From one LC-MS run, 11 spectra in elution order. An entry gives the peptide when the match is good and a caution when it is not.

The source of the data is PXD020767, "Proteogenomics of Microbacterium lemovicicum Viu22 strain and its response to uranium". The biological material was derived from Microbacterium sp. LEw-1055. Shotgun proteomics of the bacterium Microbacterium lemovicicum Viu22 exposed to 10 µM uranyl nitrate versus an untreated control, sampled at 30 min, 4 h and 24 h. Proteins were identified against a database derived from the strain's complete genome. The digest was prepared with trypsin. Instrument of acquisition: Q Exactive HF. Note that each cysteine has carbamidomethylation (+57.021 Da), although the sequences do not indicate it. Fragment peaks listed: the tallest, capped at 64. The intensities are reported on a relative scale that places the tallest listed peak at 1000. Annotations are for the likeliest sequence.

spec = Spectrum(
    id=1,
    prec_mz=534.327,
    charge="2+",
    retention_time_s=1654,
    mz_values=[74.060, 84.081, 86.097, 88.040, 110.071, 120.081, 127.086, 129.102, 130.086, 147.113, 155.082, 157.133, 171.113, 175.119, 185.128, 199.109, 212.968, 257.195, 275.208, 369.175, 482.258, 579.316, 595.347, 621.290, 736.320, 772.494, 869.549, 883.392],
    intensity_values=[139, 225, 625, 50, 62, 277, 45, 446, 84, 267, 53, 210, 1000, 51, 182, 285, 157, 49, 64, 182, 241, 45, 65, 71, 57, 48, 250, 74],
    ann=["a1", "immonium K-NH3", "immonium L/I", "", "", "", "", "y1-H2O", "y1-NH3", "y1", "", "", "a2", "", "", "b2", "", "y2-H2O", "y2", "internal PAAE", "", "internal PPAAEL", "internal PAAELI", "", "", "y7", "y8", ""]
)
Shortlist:
1. TPPAAELIKK (0.90)
Mods: none; Molecular formula: C49H86N12O14; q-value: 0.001

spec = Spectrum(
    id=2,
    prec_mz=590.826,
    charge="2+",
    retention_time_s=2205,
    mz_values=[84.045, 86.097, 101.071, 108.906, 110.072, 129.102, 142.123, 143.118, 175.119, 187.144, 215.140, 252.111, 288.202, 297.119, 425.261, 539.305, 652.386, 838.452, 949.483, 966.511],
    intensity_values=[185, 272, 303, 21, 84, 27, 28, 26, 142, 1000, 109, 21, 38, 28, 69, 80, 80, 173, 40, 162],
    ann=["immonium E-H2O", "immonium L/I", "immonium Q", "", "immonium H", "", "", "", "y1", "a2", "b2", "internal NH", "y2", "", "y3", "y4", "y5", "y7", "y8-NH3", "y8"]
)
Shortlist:
1. TIQGEINHLR (0.99)
Mods: none; Molecular formula: C50H85N17O16; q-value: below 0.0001

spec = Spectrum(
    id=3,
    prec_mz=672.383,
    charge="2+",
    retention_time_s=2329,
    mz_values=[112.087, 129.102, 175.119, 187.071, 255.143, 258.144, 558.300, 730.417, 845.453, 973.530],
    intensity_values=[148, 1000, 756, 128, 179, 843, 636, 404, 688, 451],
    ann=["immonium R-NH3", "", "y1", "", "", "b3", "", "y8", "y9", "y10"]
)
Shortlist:
1. SGIIKDGAAVVSAR (0.90)
Mods: none; Molecular formula: C57H102N18O19; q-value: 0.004

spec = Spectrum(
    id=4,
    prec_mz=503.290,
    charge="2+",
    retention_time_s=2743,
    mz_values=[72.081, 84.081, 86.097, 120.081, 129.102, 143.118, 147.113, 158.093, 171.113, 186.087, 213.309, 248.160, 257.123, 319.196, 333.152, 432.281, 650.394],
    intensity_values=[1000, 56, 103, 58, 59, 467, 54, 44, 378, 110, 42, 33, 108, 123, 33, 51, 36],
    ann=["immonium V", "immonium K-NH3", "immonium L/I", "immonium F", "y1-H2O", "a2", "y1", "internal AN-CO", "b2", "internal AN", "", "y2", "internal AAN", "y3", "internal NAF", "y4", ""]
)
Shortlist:
1. VAANAFLATK (0.99)
Mods: none; Molecular formula: C46H76N12O13; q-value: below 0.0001; From protein: UDP-glucose 6-dehydrogenase (MTE01_00740, A0A4Y3QGQ7)

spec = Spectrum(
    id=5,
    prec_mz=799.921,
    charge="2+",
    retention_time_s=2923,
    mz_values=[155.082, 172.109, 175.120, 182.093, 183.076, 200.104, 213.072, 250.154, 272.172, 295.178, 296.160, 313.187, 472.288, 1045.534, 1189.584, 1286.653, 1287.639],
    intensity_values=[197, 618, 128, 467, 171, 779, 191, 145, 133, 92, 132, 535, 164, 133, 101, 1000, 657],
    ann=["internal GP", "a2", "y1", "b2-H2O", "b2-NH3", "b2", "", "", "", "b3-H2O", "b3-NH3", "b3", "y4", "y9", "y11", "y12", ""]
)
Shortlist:
1. QAIPSGPGYQQPLSR (0.90)
Mods: none; Molecular formula: C70H111N21O22; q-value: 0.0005

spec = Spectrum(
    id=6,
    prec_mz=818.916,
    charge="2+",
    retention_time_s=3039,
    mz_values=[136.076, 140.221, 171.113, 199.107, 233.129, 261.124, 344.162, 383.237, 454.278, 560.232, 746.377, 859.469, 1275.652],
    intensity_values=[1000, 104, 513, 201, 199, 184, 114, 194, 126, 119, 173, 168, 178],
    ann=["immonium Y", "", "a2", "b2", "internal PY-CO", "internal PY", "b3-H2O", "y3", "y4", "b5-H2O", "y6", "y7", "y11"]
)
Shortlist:
1. TPYSETVIYEAHVK (0.90)
Mods: none; Molecular formula: C75H113N17O24; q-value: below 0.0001

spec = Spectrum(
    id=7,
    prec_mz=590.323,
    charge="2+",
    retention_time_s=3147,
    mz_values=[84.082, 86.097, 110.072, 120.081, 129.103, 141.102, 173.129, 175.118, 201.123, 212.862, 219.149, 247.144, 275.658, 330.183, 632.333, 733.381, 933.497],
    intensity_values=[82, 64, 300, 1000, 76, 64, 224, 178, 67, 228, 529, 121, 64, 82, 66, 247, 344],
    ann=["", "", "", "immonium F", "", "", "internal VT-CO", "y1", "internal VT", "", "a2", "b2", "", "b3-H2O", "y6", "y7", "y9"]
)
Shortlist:
1. FVTVTAVTGER (0.90)
Mods: none; Molecular formula: C52H86N14O17; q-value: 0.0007

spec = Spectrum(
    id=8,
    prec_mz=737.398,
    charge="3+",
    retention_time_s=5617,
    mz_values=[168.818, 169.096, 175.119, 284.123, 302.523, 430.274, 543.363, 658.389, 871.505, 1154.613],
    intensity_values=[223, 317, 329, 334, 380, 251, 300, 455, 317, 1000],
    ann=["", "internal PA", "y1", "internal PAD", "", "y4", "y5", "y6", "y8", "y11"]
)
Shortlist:
1. VTQGDLTIEVPADNVDLVGVR (0.90)
Mods: none; Molecular formula: C95H160N26O34; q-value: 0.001

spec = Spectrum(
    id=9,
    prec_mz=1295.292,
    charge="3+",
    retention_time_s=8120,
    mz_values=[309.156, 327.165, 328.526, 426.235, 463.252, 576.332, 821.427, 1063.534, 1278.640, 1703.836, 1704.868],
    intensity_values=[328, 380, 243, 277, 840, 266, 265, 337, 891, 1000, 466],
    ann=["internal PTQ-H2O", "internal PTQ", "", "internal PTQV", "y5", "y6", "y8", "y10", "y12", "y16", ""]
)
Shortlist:
1. SQLEDLGYQVDLQYANDDIPTQVSQIENMITSGAK (0.60)
2. something else (0.40)

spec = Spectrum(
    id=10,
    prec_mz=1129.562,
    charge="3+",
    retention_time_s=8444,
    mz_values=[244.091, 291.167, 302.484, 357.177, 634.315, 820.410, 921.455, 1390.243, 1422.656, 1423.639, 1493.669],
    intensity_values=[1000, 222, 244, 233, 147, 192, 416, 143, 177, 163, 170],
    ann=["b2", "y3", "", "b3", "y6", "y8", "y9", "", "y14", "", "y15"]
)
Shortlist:
1. DQISFAGPYFVTGQGLLVAADSDITSVDDLSGK (0.90)
Mods: none; Molecular formula: C150H232N36O53; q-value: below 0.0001

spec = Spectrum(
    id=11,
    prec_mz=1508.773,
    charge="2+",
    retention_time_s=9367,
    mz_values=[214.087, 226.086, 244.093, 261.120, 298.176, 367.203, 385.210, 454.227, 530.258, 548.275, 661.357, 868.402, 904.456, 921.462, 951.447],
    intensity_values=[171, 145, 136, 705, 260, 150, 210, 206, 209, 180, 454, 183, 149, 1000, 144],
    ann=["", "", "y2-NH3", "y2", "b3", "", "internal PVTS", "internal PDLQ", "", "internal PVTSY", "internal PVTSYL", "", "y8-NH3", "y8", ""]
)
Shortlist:
1. ISPDLQGELDTISAGIIDGSIPVTSYLNQ (0.60)
2. something else (0.40)